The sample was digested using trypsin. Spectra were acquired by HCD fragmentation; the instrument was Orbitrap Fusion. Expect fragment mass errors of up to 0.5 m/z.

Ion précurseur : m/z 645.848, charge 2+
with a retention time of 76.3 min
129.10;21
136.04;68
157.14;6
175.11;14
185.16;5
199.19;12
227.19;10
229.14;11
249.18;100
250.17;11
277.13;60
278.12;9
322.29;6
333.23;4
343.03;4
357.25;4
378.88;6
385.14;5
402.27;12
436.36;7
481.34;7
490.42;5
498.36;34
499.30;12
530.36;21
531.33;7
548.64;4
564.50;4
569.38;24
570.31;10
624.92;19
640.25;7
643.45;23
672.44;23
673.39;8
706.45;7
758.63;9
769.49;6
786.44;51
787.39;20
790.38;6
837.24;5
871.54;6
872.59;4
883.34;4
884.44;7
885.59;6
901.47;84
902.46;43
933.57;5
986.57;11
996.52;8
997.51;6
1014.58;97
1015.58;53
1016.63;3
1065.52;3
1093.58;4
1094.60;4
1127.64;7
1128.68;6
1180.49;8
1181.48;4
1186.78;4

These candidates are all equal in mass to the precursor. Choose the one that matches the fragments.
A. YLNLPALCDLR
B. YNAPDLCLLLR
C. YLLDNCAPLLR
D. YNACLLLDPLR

The answer is YLLDNCAPLLR, option C. Count the b and y ions that match: 7 for A, 4 for B, 10 for C and 5 for D.

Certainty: secure, 99%
Assignments:
y1-H2O	157.14
y1	175.11
a2	249.18
b2	277.13
y4-NH3	481.34
y4	498.36
y4 isotope	499.30
y10++	564.50
y5	569.38
y5 isotope	570.31
y6	672.44
y6 isotope	673.39
y7-NH3	769.49
y7	786.44
y7 isotope	787.39
y8-NH3	884.44
y8	901.47
y8 isotope	902.46
b9-NH3	986.57
y9-H2O	996.52
y9	1014.58
y9 isotope	1015.58
y10	1127.64